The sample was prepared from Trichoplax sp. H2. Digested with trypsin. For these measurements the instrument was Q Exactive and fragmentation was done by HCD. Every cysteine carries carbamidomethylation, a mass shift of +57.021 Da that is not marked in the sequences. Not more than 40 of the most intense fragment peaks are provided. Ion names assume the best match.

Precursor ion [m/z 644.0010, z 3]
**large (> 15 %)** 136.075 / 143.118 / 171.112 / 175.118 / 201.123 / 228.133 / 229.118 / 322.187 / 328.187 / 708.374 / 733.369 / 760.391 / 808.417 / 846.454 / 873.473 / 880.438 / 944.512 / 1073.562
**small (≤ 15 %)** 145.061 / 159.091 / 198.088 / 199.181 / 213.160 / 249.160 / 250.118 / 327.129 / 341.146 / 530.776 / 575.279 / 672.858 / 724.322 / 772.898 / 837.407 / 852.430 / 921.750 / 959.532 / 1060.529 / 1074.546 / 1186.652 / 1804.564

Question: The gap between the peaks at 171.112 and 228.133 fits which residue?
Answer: A residue mass of 57.021, that of glycine (G), matches the observed gap of 57.021.

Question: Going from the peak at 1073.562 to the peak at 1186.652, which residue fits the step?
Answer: The separation is 113.090, consistent with leucine or isoleucine (L/I) at residue mass 113.084.

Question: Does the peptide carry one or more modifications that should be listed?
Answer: No modifications to list.

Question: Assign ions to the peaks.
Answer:
- 143.118: a2+
- 145.061: internal GS
- 171.112: b2+
- 175.118: y1+
- 228.133: b3+
- 575.279: y5+
- 672.858: y13++
- 708.374: y14++
- 760.391: y7+
- 772.898: y15++
- 808.417: y16++
- 873.473: y8+
- 880.438: y18++
- 944.512: y9+
- 1073.562: y10+
- 1186.652: y11+

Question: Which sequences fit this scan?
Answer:
1. AVGSAEASAIEAIGKAEAER (0.99)

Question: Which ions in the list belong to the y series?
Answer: y1, y5, y7, y8, y9, y10, y11, y13, y14, y15, y16 and y18.

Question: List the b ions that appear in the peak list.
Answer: b2 and b3.

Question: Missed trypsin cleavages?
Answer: 1 in total, after K15.